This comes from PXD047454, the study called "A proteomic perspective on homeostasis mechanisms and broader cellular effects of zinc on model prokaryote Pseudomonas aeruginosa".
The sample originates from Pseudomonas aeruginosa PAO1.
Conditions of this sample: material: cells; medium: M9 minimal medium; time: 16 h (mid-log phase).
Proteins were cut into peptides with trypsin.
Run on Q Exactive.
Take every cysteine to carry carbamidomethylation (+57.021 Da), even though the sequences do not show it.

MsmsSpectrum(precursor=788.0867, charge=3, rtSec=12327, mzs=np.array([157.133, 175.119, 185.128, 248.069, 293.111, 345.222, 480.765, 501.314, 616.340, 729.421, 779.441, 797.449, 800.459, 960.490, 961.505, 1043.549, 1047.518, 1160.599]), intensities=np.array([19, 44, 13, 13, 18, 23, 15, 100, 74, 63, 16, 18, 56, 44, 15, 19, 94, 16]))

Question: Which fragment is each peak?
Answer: a2 = 157.133, y1 = 175.119, b2 = 185.128, SC internal = 248.069, YE internal = 293.111, y3 = 345.222, y5 = 501.314, y6 = 616.340, y7 = 729.421, b9-H2O = 779.441, b9 = 797.449, y8 = 800.459, y9 = 960.490, y10 = 1047.518, y11 = 1160.599

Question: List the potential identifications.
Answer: ALSGNGLLALYEISCALDGVAVR (high)

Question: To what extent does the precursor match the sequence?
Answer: +0.9 ppm, based on a calculated m/z of 788.0860.

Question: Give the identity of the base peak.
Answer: That's y5 at m/z 501.314, in other words the last 5 residues (GVAVR), charge 1+.

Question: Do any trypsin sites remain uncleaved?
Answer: No missed sites.